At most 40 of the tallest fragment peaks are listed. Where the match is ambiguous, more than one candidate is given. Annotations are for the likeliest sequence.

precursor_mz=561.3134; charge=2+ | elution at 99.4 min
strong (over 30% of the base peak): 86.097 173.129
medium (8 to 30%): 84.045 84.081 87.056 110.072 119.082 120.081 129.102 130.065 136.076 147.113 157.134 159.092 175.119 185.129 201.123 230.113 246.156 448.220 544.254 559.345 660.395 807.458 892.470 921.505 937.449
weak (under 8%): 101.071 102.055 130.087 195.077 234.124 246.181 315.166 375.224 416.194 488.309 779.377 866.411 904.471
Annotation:
  84.045 immonium E-H2O
  84.081 immonium K-NH3
  86.097 immonium L/I
  87.056 immonium N
  102.055 immonium E
  120.081 immonium F
  129.102 y1-H2O
  130.087 y1-NH3
  147.113 y1
  157.134 AI-CO internal
  173.129 a2
  185.129 AI internal
  201.123 b2
  246.181 y2
  315.166 b3
  375.224 y3
  488.309 y4
  559.345 y5
  660.395 y6
  807.458 y7
  904.471 y8-NH3
  921.505 y8
Peptide call: SLNFTAIEVK [99%]
PTMs: none
Elemental formula: C51H84N12O16
Theoretical neutral mass: 1120.6128 Da
Intensity explained: 67%
Bond coverage: 8 of 9
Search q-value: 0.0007
Peptide ends: one end was not made by the enzyme
Stretches of unproven order: S1-L2

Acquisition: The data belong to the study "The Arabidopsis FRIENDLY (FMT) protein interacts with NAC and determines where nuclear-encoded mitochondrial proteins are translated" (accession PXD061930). The sample material stems from Arabidopsis thaliana. Experimental condition: material: seedlings; time: 8 days growth, 6 h biotin labelling; medium: liquid medium; extract: streptavidin-purified biotinylated proteins, on-bead trypsin digest. The protein sample was treated with trypsin for digestion. The instrument used was Q Exactive Plus.